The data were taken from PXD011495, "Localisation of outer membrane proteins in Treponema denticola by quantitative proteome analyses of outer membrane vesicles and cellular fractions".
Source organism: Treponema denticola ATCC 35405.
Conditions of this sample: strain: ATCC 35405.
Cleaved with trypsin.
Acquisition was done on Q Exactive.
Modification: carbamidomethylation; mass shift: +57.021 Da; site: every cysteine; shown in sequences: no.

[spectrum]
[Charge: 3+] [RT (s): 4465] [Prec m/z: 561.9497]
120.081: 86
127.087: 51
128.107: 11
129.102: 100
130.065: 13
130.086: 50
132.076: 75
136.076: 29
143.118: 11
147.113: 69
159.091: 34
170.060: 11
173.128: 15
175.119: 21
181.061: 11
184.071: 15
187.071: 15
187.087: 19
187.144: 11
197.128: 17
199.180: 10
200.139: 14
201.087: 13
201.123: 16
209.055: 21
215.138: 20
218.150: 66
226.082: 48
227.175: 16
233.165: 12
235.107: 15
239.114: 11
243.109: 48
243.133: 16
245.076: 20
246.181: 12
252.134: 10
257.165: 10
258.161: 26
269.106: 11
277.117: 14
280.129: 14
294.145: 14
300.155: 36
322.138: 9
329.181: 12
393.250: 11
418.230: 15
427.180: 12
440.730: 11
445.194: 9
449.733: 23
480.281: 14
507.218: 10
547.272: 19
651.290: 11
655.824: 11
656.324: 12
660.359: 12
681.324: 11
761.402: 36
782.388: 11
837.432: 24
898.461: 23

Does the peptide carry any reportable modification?
No.

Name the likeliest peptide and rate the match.
* NQIEGLMHTIEAEAK 0.99

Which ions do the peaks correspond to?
{"y1": 147.113, "y2": 218.150, "y4": 418.230, "y5": 547.272, "y6": 660.359, "y7": 761.402, "y8": 898.461, "y8²⁺": 449.733, "b2": 243.109, "y1-H2O": 129.102, "y1-NH3": 130.086, "y2-H2O": 200.139, "y2-NH3": 201.123, "y3-H2O": 329.181, "y8-H2O²⁺": 440.730, "y12-H2O²⁺": 655.824, "b2-NH3": 226.082, "internal IEG": 300.155, "y12-H2O²⁺+i": 656.324}

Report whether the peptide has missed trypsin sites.
No missed cleavages.

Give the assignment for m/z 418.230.
m/z 418.230, ion y4, the last 4 residues (AEAK), charge 1+.

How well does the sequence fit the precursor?
Error in ppm: -1.5 (calculated m/z 561.9505).